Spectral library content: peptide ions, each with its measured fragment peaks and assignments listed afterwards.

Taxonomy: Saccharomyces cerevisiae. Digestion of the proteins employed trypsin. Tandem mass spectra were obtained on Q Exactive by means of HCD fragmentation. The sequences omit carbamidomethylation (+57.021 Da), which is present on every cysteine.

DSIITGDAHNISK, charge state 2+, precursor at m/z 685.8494
129.102 7 y1-H2O
130.086 6 y1-NH3
133.777 3
137.725 3
147.113 5 y1
158.971 3
163.033 3
175.071 6 a2
175.087 5
175.119 5
177.339 4
179.016 4
181.915 3
187.143 5 int(IT-CO)
199.108 7
201.668 4
203.066 12 b2
213.583 4
215.138 6 int(IT)
230.113 4
232.279 4
234.145 21 y2
234.576 4
270.144 10
298.139 94 b3-H2O
316.150 49 b3
325.150 5
377.395 5
381.568 5
426.270 8
445.393 7
450.664 5
461.271 22 y4
462.397 5
472.234 9
482.200 6
490.297 12
495.195 8
510.176 5
528.780 8
556.272 7
557.277 50
572.799 6
596.242 11
598.330 12 y5
608.282 6
630.696 6
668.334 33
669.367 25 y6
709.326 27
718.306 6
782.342 7
822.406 8
841.415 43 y8
925.451 7
942.463 100 y9
1055.550 40 y10
1134.930 8
1183.004 6
1186.061 6
1373.401 7
How sure: confident